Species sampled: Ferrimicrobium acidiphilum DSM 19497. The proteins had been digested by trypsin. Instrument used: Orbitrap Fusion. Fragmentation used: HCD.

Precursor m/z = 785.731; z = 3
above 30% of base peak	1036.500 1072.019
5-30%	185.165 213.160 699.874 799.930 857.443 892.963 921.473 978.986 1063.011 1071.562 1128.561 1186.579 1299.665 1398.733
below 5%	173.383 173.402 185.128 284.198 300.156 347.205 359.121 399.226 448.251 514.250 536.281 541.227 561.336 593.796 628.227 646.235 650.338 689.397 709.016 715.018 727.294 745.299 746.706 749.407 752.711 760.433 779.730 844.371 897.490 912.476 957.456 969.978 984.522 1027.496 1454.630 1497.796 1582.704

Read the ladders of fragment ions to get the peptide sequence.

Neutral precursor mass: 2354.171 Da, from m/z 785.731 at charge 3+.

y series | from C-terminus | start H2O + H+ (19.018):
y(n) 347.205: +328.187 = an unassigned stretch
y(n) 448.251: +101.046 = T
y(n) 561.336: +113.085 = L/I
y(n) 689.397: +128.061 = Q
y(n) 760.433: +71.036 = A
y(n) 897.490: +137.057 = H
y(n) 984.522: +87.032 = S
y(n) 1071.562: +87.040 = S
y(n) 1186.579: +115.017 = D
y(n) 1299.665: +113.086 = L/I
y(n) 1398.733: +99.068 = V
y(n) 1497.796: +99.063 = V
Delta mass, final y ion to intact peptide (MH+): 857.38 = an unassigned stretch

b ions in order from the N-terminus, measured from a proton (1.007):
b2 213.160: +212.153 = possibly L/I + V (order not shown)
b3 284.198: +71.038 = A
b4 399.226: +115.028 = D
b5 514.250: +115.024 = D
b(n) 957.456: +443.206 = an unassigned stretch

From b 514.250, y 1497.796 and the neutral mass: 344.14 = an unassigned stretch

Reading, N- to C-terminus: {212.153}ADD{344.14}VVLDSSHAQLT{328.187} (unresolved stretches are given as masses). Leu and Ile weigh the same, so both are written L.

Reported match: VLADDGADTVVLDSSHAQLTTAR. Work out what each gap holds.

VL weighs 212.152, for the gap of 212.153.
GADT weighs 344.133, for the gap of 344.14.
TAR weighs 328.186, for the gap of 328.187.
Its calculated mass is 2354.171 Da, and the precursor gives 2354.171.

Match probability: 99%
Fragment matches: {"185.128": "int(LA)", "185.165": "a2+", "213.160": "b2+", "284.198": "b3+", "300.156": "int(LAD)", "347.205": "y3+", "359.121": "int(ADDG)", "399.226": "b4+", "448.251": "y4+", "514.250": "b5+", "536.281": "y10++", "561.336": "y5+", "593.796": "y11++", "650.338": "y12++", "689.397": "y6+", "699.874": "y13++", "715.018": "y21+++", "749.407": "y14++", "752.711": "y22+++", "760.433": "y7+", "779.730": "p-H2O+++", "799.930": "y15++", "857.443": "y16++", "892.963": "y17++", "897.490": "y8+", "912.476": "y18-H2O++", "921.473": "y18++", "957.456": "b10+", "969.978": "y19-H2O++", "978.986": "y19++", "984.522": "y9+", "1027.496": "y20-H2O++", "1036.500": "y20++", "1063.011": "y21-H2O++", "1071.562": "y10+", "1072.019": "y21++", "1128.561": "y22++", "1186.579": "y11+", "1299.665": "y12+", "1398.733": "y13+", "1497.796": "y14+"}